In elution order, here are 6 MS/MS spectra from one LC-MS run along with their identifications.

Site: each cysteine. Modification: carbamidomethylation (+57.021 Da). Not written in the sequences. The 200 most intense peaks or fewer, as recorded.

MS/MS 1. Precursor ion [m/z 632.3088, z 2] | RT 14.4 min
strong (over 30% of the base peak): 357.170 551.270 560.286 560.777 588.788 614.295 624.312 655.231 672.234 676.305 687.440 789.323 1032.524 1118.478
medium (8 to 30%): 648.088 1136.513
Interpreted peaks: 687.440 (y6) | 1032.524 (y9 +DDD) | 560.286 (y10 2+ +S) | 588.788 (y11 2+ +G) | 789.323 (b8) | 551.270 (y10-H2O 2+) | 672.234 (b7-H2O)
Suggested sequence: SGSDDDLVKEAK (90%)

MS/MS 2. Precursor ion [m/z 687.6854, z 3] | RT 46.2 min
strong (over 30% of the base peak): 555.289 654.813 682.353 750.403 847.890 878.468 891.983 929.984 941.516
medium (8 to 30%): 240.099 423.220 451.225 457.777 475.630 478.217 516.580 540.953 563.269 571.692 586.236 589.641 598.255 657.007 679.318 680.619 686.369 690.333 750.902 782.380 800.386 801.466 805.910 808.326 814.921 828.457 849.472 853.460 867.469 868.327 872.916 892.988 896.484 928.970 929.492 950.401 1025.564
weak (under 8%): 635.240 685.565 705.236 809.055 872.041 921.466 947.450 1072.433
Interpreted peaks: 801.466 (y6) | 457.777 (y7 2+ +I) | 750.403 (y12 2+) | 878.468 (y14 2+ +QQ) | 928.970 (y15 2+ +T) | 690.333 (b6) | 1025.564 (y8-H2O) | 805.910 (y13-NH3 2+) | 750.902 (y12 2+ isotope)
Suggested sequence: GFTQQQEQAEIFKEHIK (90%)

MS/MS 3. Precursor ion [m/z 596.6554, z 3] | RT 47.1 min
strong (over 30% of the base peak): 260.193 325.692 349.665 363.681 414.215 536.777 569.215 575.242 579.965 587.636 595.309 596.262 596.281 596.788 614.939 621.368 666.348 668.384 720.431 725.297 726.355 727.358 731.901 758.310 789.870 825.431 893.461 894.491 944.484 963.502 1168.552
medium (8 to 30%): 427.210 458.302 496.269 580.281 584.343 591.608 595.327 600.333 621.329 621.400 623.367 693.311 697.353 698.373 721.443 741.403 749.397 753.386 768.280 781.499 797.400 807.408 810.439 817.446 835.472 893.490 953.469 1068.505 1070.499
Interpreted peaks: 260.193 (y2 +IK) | 458.302 (y4 +PT) | 621.368 (y5 +Y) | 720.431 (y6 +V) | 835.472 (y7 +D) | 963.502 (y9 +AG) | 726.355 (b6) | 363.681 (b6 2+) | 825.431 (b7 +V) | 953.469 (b9 +AG) | 1068.505 (b10 +D) | 817.446 (y7-H2O) | 753.386 (y14-NH3 2+) | 807.408 (b7-H2O)
Suggested sequence: KHETVMVAGDVYPTIK (90%)

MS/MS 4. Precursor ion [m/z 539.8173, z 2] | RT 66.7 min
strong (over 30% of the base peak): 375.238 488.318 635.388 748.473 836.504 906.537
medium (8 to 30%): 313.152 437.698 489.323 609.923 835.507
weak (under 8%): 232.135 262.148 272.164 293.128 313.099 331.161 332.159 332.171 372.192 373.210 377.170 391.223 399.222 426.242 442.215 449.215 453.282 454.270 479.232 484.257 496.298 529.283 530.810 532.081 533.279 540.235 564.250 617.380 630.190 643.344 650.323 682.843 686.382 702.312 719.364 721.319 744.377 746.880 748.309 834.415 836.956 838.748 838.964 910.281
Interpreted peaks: 262.148 (y2 +SR) | 375.238 (y3 +I) | 488.318 (y4 +L) | 635.388 (y5 +F) | 748.473 (y6 +I) | 835.507 (y7 +S) | 906.537 (y8 +A) | 331.161 (b4) | 617.380 (y5-H2O) | 313.152 (b4-H2O) | 426.242 (b5-H2O) | 686.382 (b7-H2O) | 530.810 (prec-H2O 2+) | 489.323 (y4 isotope)
Suggested sequence: TAASIFLISR (99%)

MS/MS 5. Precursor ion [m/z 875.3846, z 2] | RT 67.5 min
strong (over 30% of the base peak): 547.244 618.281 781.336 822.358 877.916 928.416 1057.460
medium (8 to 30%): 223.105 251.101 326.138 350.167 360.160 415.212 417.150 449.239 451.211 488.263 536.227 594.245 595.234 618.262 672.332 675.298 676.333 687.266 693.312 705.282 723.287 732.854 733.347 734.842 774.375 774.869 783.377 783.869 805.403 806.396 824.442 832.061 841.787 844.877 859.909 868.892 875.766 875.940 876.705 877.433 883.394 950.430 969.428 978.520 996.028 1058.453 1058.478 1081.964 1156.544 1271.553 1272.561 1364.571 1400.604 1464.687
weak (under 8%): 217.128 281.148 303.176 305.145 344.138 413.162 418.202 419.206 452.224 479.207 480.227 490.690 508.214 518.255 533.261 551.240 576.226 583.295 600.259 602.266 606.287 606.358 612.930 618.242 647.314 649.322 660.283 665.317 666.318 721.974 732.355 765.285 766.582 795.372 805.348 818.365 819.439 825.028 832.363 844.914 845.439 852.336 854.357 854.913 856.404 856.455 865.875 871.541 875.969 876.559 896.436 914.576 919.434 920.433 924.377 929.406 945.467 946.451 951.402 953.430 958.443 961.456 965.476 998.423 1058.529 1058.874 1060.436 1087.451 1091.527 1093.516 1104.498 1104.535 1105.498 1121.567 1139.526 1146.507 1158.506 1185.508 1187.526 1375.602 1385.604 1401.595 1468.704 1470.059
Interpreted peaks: 303.176 (y3 +AGR) | 418.202 (y4 +D) | 547.244 (y5 +E) | 618.281 (y6 +A) | 781.336 (y7 +Y) | 928.416 (y8 +F) | 1057.460 (y9 +E) | 1156.544 (y10 +V) | 1271.553 (y11 +D) | 1400.604 (y12 +E) | 251.101 (b2 +SY) | 350.167 (b3 +V) | 479.207 (b4 +E) | 594.245 (b5 +D) | 693.312 (b6 +V) | 822.358 (b7 +E) | 969.428 (b8 +F) | 576.226 (b5-H2O) | 675.298 (b6-H2O) | 951.402 (b8-H2O) | 1185.508 (b10-H2O) | 223.105 (a2) | 665.317 (a6)
Suggested sequence: SYVEDVEFYAEDAGR (99%)

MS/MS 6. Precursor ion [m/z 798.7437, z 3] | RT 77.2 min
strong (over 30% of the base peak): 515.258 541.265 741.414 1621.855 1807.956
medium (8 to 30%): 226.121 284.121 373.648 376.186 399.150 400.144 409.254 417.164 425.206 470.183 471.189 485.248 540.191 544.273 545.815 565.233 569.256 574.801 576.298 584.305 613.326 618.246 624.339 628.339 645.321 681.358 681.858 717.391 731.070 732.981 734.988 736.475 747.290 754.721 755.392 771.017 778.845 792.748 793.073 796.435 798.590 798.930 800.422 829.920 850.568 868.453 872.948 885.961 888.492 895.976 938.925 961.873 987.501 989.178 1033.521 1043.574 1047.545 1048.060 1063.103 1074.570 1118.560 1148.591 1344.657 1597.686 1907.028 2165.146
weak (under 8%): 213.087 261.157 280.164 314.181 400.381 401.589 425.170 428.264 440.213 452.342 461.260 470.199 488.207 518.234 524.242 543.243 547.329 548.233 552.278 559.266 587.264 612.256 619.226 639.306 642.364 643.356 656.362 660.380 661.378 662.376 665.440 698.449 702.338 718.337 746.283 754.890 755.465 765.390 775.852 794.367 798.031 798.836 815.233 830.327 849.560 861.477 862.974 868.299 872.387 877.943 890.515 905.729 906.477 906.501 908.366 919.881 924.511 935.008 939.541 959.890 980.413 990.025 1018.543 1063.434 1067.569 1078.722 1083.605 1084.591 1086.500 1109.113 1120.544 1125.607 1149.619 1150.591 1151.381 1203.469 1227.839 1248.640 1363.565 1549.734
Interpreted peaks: 425.206 (y3 +DYK) | 681.358 (y5 +KQ) | 1148.591 (y9) | 574.801 (y9 2+) | 624.339 (y10 2+ +V) | 754.890 (y12 2+ +FN) | 1621.855 (y13 +L) | 1807.956 (y15 +SV) | 1907.028 (y16 +V) | 417.164 (b4) | 488.207 (b5 +A) | 587.264 (b6 +V) | 1033.521 (b10) | 1344.657 (y11-NH3) | 895.976 (y15-NH3 2+) | 213.087 (b2-H2O) | 284.121 (b3-H2O) | 399.150 (b4-H2O) | 470.183 (b5-H2O) | 569.256 (b6-H2O) | 868.453 (b9-H2O) | 792.748 (prec-H2O 3+) | 440.213 (NVPE internal) | 471.189 (b5-H2O isotope)
Suggested sequence: ETADAVSVLFNVPEQLKQDYK (90%)

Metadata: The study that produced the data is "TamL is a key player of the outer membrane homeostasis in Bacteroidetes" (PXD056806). The specimen is from Flavobacterium johnsoniae. Proteins were digested with trypsin. Instrument of acquisition: timsTOF Pro.